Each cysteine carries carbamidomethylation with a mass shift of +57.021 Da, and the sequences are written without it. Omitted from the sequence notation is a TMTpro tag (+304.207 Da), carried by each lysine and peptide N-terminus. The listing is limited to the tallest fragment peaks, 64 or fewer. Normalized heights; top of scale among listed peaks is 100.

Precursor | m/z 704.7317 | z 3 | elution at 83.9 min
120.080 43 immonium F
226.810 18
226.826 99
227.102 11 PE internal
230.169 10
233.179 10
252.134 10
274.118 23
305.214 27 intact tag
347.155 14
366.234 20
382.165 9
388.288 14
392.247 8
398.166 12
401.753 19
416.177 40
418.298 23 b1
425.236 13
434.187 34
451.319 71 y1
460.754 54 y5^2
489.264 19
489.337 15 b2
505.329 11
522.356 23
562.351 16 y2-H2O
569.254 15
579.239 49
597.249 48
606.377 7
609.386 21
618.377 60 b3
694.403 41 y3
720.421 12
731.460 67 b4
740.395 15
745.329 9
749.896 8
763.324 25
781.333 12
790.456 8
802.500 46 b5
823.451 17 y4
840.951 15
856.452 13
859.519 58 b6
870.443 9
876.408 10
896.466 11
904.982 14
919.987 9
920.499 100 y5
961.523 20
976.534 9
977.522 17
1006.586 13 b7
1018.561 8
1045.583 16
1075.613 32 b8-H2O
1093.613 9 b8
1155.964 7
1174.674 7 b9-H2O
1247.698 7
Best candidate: IAELAGFSVPENT[+27.9949]K (fairly high)
Mass error: -1.3 ppm; Observed mass: 2111.173 Da; Order taken from the database: N12-T13

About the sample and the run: Digested with trypsin. Instrument used: Orbitrap Fusion Lumos.